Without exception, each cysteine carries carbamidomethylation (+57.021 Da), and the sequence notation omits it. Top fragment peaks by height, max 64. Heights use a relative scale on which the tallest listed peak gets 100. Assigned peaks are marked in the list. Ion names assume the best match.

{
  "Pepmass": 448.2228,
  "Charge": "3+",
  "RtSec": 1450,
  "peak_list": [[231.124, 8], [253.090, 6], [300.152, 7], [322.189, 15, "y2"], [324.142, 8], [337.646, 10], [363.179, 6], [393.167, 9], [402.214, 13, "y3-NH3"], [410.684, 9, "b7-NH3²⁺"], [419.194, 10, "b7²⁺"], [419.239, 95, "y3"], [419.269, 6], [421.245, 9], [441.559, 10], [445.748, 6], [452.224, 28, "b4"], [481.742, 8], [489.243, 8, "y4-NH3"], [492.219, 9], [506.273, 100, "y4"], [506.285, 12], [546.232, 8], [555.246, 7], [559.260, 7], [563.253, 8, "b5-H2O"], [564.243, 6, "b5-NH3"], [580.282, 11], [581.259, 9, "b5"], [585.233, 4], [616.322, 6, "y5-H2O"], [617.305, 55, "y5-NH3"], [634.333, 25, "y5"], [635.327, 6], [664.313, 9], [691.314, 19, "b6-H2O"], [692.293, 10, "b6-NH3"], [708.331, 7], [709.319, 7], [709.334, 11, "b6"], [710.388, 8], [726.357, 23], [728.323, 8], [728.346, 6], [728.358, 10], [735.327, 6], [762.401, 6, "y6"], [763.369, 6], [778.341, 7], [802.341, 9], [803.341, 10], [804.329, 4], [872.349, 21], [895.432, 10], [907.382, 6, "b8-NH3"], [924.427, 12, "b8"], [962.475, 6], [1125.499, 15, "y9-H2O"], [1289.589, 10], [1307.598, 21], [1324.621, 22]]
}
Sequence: AKHDEQQSPFR [0.99]
Modifications: none
Calculated monoisotopic mass: 1341.6426 Da
Precursor error: +3.0 ppm
Bonds covered: 6 of 10
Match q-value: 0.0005
Measured neutral mass: 1341.647 Da
Order not shown by the fragments: A1-D4, F10-R11

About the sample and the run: Protease used: trypsin. The mass spectrometer was timsTOF HT.